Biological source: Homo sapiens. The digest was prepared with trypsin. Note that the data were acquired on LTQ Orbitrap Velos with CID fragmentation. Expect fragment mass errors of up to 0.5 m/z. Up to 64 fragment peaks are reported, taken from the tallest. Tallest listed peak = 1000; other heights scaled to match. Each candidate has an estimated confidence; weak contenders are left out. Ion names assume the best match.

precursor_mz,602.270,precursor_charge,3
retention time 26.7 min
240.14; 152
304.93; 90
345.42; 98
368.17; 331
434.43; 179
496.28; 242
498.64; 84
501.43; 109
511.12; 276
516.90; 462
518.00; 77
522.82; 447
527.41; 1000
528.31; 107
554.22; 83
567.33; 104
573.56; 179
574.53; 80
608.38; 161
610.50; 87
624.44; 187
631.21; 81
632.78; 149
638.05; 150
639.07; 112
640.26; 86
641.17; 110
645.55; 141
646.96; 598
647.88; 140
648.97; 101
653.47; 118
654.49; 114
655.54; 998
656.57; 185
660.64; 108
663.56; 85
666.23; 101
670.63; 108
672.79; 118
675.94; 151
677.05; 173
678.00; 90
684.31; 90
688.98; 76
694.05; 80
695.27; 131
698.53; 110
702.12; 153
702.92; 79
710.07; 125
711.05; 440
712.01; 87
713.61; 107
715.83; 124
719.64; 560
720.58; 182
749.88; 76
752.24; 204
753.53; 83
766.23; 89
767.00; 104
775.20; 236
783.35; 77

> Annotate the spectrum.
511.12  y4
608.38  y5
695.27  y6
434.43  y8^2+
655.54  y12^2+
719.64  y13^2+
783.35  y14^2+
522.82  y14^3+
240.14  b2
368.17  b3
496.28  b4
624.44  b5
527.41  y10^2+ or b9^2+
752.24  b6 or y7

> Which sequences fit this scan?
{"(pyro)-QQQQQQGEDGSPQAHR": "99%"}

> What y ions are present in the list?
y4, y5, y6, y8, y12, y13 and y14.

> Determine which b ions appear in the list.
b2, b3, b4 and b5.